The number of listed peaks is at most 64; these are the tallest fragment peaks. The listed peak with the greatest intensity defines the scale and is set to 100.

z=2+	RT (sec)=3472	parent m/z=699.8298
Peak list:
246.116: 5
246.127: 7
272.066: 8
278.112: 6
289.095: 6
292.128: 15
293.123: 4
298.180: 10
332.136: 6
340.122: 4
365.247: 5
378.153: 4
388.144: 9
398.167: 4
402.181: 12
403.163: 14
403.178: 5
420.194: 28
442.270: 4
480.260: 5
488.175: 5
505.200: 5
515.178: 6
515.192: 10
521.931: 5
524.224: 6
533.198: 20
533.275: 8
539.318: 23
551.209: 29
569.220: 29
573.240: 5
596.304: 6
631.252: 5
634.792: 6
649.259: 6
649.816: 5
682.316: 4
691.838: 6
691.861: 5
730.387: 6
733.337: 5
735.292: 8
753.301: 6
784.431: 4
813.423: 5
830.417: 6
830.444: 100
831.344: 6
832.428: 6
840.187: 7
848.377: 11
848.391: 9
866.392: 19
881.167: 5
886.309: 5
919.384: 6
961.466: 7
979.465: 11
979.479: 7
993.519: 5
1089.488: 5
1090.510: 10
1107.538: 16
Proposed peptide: SSGSSYPSLLQC(cam)L 0.99
Elemental formula: C59H95N15O22S
Monoisotopic mass: 1397.6497 Da
Bonds covered: 6 of 12
Protein match: Trypsin (P00761)
Residues: 134-146
Organism: Sus scrofa
Measured neutral mass: 1397.645 Da
Order taken from the database: S1-S5, P7-S8, C12-L13
Ion assignments: int QC(cam) 289.095; y2 292.128; b5-H2O 388.144; y3-H2O 402.181; y3-NH3 403.163; y3 420.194; y4 533.275; int PSLLQ 539.318; b6-H2O 551.209; b6 569.220; b8-H2O 735.292; b8 753.301; y7-NH3 813.423; y7 830.444; b9-H2O 848.377; b9 866.392; b10-H2O 961.466; b10 979.479; y8 993.519; b11-NH3 1090.510; b11 1107.538

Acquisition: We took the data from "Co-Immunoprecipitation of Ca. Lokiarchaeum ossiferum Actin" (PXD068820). Sample species: Candidatus Lokiarchaeum ossiferum. Sample conditions: material: formaldehyde-crosslinked cell lysate; treatment: anti-Lokiactin antibody pull-down; extract: immunoprecipitation, on-bead digest. Digestion: trypsin. Recorded on timsTOF HT.